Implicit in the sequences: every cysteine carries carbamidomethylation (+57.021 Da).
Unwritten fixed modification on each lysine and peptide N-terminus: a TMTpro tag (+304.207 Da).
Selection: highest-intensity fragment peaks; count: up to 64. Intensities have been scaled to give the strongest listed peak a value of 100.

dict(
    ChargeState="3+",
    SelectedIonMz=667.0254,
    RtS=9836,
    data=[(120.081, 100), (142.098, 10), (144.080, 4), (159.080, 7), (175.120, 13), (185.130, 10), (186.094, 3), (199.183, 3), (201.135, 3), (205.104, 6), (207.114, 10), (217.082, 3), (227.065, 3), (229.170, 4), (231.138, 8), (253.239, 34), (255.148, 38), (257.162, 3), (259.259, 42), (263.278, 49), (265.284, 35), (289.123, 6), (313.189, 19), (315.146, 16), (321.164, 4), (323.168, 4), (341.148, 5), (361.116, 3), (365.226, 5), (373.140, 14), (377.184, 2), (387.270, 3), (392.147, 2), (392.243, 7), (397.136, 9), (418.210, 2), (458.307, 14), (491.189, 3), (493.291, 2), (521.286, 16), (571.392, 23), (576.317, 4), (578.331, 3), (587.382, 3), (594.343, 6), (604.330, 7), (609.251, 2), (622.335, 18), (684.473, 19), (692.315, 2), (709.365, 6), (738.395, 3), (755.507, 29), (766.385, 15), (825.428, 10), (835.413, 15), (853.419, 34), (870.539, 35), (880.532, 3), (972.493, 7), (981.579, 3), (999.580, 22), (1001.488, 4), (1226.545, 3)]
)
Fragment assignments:
mz,ion
175.120,y(1) +R
387.270,y(3) +IV
458.307,y(4) +A
571.392,y(5) +L
684.473,y(6) +L
755.507,y(7) +A
870.539,y(8) +D
999.580,y(9) +E
392.243,b(1) +S
521.286,b(2) +E
622.335,b(3) +T
709.365,b(4) +S
766.385,b(5) +G
853.419,b(6) +S
257.162,y(2)-17
981.579,y(9)-18
604.330,b(3)-18
835.413,b(6)-18
1226.545,b(9)-18
493.291,a(2)
594.343,a(3)
738.395,a(5)
825.428,a(6)
392.147,int. FED
120.081,imm. F
Peptide candidates:
1. SETSGSFEDALLAIVR 99%
Modifications: only the fixed ones
Cleavages seen: 14 of 15
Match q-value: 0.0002
Neutral mass: 1998.054 Da
Residues the ladder does not order: I14-V15

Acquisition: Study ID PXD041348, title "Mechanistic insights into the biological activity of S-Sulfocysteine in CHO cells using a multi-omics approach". The sample was taken from Cricetulus griseus. Protein digestion was performed with trypsin. The spectra were recorded on timsTOF Pro.